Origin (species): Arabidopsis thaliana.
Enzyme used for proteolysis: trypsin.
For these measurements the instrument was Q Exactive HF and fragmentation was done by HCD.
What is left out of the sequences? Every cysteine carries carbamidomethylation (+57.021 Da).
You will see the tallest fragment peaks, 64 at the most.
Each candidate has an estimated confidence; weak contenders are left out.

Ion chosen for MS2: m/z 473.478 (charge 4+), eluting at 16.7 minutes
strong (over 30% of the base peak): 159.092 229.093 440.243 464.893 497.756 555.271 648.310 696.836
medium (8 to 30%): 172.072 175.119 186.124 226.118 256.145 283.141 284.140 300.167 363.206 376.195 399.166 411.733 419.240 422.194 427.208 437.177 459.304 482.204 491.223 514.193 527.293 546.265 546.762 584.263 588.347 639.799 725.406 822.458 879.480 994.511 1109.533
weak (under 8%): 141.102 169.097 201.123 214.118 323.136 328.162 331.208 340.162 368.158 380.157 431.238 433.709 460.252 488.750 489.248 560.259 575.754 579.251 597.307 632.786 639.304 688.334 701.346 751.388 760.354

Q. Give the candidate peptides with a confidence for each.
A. GGNVGNPWDDGPHEGVRK
Reliability: near certain, 99%

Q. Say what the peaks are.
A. 159.092 -> W immonium | 172.072 -> internal GN | 186.124 -> internal NV-CO | 214.118 -> internal NV | 229.093 -> b(3) | 256.145 -> internal PW-CO | 284.140 -> internal PW | 300.167 -> a(4) | 328.162 -> b(4) | 363.206 -> y(6)++ | 368.158 -> b(5)-NH3 | 399.166 -> internal PWD | 411.733 -> y(7)++ | 431.238 -> y(8)-H2O++ | 440.243 -> y(8)++ | 459.304 -> y(4) | 464.893 -> y(12)+++ | 482.204 -> b(6)-NH3 | 488.750 -> y(9)-H2O++ | 489.248 -> y(9)-NH3++ | 497.756 -> y(9)++ | 514.193 -> internal PWDD | 546.265 -> y(10)-H2O++ | 546.762 -> y(10)-NH3++ | 555.271 -> y(10)++ | 579.251 -> b(7)-NH3 | 588.347 -> y(5) | 639.304 -> y(11)-H2O++ | 639.799 -> y(11)-NH3++ | 648.310 -> y(11)++ | 696.836 -> y(12)++ | 725.406 -> y(6) | 822.458 -> y(7) | 879.480 -> y(8) | 994.511 -> y(9) | 1109.533 -> y(10)

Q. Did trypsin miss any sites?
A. 1: after R17.

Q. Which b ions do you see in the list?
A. b3 and b4.